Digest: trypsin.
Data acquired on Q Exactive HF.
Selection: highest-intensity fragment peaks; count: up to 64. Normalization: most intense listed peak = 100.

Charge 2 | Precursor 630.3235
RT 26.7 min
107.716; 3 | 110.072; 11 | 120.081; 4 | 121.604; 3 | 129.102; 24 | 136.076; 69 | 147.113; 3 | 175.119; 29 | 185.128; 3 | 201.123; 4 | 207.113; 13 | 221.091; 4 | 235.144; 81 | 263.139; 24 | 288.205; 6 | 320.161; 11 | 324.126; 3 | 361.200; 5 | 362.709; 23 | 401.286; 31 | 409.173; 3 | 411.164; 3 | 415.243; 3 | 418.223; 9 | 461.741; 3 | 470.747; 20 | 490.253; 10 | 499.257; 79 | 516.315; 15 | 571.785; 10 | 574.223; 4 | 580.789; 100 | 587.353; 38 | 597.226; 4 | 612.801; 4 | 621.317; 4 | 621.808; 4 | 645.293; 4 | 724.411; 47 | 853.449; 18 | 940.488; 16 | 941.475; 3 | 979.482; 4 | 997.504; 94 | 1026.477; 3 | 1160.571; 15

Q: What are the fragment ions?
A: imm(H) = 110.072; imm(Y) = 136.076; y(1) = 175.119; YG internal = 221.091; a(2) = 235.144; b(2) = 263.139; y(2) = 288.205; b(3) = 320.161; y(6)^2+ = 362.709; y(3) = 401.286; GSEH internal = 411.164; y(7)-18^2+ = 418.223; y(8)-18^2+ = 461.741; y(8)^2+ = 470.747; y(9)-18^2+ = 490.253; y(9)^2+ = 499.257; y(4) = 516.315; y(10)-18^2+ = 571.785; y(10)^2+ = 580.789; y(5) = 587.353; precursor-18^2+ = 621.317; precursor-17^2+ = 621.808; y(6) = 724.411; y(7) = 853.449; y(8) = 940.488; y(9) = 997.504; y(10) = 1160.571

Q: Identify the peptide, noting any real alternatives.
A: {"VYGSEHADILR": "99%"}